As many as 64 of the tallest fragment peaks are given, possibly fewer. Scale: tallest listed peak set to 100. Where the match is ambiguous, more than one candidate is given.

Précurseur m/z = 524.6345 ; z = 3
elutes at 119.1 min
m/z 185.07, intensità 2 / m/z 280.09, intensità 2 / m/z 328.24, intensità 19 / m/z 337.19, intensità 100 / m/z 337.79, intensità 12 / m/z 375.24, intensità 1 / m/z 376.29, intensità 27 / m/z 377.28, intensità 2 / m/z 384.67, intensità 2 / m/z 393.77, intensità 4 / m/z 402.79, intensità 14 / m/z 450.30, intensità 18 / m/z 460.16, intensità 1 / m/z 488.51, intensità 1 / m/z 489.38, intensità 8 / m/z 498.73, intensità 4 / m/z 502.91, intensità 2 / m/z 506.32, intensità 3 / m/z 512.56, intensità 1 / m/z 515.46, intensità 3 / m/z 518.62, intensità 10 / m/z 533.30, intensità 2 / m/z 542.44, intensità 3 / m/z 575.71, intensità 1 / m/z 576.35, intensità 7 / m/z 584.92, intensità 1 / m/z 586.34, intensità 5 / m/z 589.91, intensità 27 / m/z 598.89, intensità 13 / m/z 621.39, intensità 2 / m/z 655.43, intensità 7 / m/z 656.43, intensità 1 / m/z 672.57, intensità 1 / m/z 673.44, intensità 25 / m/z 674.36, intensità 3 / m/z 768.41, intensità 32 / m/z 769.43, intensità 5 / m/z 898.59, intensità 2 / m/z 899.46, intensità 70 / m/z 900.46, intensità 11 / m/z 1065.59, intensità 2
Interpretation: (+229.16)-YDLFMPSLK(+229.16), 60%; alternatively (+229.16)-YDIFMPSLK(+229.16), 35%
Peak identities for the first candidate:
m/z 337.19: y4²⁺
m/z 899.46: b5
m/z 768.41: b4
m/z 589.91: b8-H2O²⁺
m/z 376.29: y1
m/z 673.44: y4
m/z 328.24: y4-H2O²⁺
m/z 450.30: b5²⁺
m/z 402.79: y5²⁺
m/z 598.89: b8²⁺
m/z 900.46: b5 M+1
m/z 518.62: precursor-H2O³⁺
m/z 489.38: y2
m/z 655.43: y4-H2O
m/z 576.35: y3
m/z 769.43: b4 M+1
m/z 498.73: b6²⁺
m/z 393.77: y5-H2O²⁺
m/z 542.44: b7²⁺
m/z 674.36: y4 M+1
m/z 377.28: y1 M+1
m/z 621.39: b3
m/z 656.43: y4-H2O M+1

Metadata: The sample comes from Homo sapiens. Cleaved with trypsin. The peptide ions were fragmented by CID; the mass spectrometer was Orbitrap Fusion Lumos. Fragments were measured at unit resolution, so match them within 0.5 m/z.